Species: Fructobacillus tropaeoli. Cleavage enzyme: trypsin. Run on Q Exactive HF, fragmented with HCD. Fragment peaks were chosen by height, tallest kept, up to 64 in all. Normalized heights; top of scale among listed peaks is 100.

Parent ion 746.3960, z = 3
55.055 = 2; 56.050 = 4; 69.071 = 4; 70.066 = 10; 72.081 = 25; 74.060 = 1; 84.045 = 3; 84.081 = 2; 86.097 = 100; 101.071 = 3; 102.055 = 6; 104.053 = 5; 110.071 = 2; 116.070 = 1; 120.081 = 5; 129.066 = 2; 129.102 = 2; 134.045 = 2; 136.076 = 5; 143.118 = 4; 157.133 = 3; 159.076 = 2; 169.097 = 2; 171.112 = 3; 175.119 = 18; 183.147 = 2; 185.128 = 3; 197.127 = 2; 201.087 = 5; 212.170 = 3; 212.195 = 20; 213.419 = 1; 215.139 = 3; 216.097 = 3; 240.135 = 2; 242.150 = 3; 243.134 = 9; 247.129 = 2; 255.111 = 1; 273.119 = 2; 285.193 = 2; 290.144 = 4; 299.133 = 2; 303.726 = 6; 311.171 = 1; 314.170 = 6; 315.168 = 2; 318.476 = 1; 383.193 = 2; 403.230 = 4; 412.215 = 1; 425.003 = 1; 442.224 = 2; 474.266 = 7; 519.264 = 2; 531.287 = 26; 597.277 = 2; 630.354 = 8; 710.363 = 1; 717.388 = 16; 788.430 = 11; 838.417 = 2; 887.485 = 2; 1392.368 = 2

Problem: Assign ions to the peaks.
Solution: 72.081 is immonium V, 74.060 is immonium T, 84.045 is immonium E-H2O, 86.097 is immonium L/I, 101.071 is int GA-CO, 102.055 is immonium E, 104.053 is immonium M, 110.071 is immonium H, 129.066 is int GA, 143.118 is int LG-CO, 157.133 is int AI-CO, 159.076 is int TG, 171.112 is int LG, 175.119 is y1, 185.128 is int AI, 201.087 is int EA, 215.139 is int IE-CO, 242.150 is int LGA, 243.134 is int IE, 273.119 is y2-NH3, 290.144 is y2, 314.170 is int AIE, 315.168 is int ASVG, 403.230 is y3, 474.266 is y4, 519.264 is b12 2+, 531.287 is y5, 597.277 is b6, 630.354 is y6, 710.363 is b7, 717.388 is y7, 788.430 is y8, 838.417 is b9, 887.485 is y9

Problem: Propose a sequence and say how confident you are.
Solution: {"GMTGHLLGAAGAIEAVASVGAIDR": 0.99}